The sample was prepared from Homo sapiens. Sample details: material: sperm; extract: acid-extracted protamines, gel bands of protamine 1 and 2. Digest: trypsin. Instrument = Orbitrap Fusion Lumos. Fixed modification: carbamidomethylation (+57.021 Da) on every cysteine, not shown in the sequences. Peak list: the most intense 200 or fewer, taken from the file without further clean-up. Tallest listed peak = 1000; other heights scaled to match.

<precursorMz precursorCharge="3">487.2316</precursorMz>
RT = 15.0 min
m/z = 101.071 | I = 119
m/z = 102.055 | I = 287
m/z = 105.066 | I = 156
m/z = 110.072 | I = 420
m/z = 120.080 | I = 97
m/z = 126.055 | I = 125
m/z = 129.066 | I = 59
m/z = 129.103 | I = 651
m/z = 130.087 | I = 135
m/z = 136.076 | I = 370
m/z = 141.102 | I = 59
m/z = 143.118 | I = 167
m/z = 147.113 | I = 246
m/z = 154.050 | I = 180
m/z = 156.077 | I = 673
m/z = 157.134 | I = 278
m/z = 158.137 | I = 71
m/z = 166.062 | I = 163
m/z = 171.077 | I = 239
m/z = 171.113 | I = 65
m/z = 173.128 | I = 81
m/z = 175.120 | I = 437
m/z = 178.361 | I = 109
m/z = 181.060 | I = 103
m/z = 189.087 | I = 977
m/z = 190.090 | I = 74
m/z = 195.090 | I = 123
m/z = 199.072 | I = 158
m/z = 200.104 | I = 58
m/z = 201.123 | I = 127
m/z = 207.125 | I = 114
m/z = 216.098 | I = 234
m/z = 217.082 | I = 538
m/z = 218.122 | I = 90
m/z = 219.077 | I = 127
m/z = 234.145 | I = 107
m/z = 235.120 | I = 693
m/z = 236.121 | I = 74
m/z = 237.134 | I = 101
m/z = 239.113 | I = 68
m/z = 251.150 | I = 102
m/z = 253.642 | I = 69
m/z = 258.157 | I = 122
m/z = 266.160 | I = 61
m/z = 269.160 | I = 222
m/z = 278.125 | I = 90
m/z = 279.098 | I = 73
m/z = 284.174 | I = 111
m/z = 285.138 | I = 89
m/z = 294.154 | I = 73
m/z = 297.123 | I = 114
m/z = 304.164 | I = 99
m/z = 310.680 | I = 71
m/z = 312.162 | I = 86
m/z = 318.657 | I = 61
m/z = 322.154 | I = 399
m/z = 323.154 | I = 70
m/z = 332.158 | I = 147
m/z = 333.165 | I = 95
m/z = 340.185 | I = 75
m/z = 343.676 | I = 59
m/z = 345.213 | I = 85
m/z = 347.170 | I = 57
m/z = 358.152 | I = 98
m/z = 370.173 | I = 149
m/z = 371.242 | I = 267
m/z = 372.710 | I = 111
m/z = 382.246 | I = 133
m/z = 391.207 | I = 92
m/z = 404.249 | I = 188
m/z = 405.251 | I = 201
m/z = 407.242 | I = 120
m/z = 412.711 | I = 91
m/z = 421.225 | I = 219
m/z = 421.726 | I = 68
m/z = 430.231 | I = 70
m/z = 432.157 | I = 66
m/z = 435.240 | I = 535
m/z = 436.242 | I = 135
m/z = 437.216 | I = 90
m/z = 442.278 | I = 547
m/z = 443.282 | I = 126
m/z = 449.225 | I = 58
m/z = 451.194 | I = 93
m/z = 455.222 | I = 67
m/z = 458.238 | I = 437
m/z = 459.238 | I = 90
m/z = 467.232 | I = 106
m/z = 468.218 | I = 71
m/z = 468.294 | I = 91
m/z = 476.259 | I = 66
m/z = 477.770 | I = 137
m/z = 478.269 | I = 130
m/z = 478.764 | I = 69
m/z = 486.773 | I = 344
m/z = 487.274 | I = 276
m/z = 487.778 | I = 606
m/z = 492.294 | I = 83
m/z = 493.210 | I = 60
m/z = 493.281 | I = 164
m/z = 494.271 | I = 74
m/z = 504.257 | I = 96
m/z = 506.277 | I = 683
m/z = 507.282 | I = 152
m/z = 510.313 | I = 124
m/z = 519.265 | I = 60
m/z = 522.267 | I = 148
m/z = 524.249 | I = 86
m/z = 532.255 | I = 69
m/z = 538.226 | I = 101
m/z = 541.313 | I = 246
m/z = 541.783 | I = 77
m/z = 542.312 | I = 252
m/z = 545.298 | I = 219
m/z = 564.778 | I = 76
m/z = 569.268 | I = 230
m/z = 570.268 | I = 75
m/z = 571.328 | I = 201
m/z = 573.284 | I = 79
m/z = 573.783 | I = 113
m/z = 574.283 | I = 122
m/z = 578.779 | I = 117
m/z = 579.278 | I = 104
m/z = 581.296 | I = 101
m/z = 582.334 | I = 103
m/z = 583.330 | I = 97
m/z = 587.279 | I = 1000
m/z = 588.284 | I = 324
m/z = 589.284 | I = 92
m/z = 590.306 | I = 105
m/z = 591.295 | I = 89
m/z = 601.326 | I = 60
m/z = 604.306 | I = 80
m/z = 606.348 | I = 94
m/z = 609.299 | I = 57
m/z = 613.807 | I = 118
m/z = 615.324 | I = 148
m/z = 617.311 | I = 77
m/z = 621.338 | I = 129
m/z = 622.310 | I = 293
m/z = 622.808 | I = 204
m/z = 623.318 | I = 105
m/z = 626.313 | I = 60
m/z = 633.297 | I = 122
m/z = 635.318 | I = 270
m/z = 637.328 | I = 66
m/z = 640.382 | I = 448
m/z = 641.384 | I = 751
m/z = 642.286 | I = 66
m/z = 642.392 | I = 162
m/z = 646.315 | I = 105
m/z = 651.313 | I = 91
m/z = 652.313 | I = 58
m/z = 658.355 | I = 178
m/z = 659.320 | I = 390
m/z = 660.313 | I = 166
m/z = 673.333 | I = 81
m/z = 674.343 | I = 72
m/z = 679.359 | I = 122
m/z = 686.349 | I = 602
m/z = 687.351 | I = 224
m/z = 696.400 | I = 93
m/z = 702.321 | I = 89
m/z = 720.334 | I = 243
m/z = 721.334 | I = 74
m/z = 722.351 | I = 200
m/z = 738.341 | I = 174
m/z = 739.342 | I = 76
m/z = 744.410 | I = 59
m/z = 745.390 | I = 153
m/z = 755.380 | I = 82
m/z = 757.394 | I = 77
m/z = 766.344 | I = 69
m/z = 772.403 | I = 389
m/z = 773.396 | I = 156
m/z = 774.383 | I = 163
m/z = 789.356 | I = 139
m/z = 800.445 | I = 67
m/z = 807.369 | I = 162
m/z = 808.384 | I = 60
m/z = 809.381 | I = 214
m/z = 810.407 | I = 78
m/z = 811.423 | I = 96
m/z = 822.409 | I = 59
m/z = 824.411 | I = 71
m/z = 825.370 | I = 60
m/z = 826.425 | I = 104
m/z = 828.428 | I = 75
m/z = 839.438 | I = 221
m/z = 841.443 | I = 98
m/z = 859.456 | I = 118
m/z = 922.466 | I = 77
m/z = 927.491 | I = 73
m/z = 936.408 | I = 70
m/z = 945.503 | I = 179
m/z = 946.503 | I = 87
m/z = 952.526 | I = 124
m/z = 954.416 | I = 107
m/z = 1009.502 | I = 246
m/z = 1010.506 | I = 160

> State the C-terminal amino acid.
R = arginine.

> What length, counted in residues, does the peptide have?
Length: 13 residues.

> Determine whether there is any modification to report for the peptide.
Yes; oxidation on M12.

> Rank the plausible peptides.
{"SEPHSLSSEALM(ox)R": 0.99}

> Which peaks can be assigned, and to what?
175.12 y1 | 322.15 y2 | 435.24 y3 | 218.12 y3++ | 506.28 y4 | 253.64 y4++ | 635.32 y5 | 722.35 y6 | 809.38 y7 | 922.47 y8 | 1009.50 y9 | 573.78 y10++ | 622.31 y11++ | 217.08 b2 | 451.19 b4 | 538.23 b5 | 651.31 b6 | 738.34 b7 | 825.37 b8 | 954.42 b9 | 258.16 y2-CH4SO | 371.24 y3-CH4SO | 442.28 y4-CH4SO | 617.31 y5-H2O | 658.36 y6-CH4SO | 745.39 y7-CH4SO | 945.50 y9-CH4SO | 541.78 y10-CH4SO++ | 564.78 y10-H2O++ | 590.31 y11-CH4SO++ | 199.07 b2-H2O | 633.30 b6-H2O | 720.33 b7-H2O | 807.37 b8-H2O | 936.41 b9-H2O | 189.09 a2 | 623.32 a6 | 522.27 internal-PHSLS | 609.30 internal-PHSLSS | 102.06 immonium E | 110.07 immonium H | 190.09 a2 isotope | 323.15 y2 isotope | 436.24 y3 isotope | 443.28 y4-CH4SO isotope | 507.28 y4 isotope | 574.28 y10++ isotope | 622.81 y11++ isotope | 652.31 b6 isotope | 721.33 b7-H2O isotope | 739.34 b7 isotope | 946.50 y9-CH4SO isotope | 1010.51 y9 isotope

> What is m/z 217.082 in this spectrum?
m/z: 217.082 | Ion: b2 | Description: the first 2 residues (SE), charge 1+

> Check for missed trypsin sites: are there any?
There are none.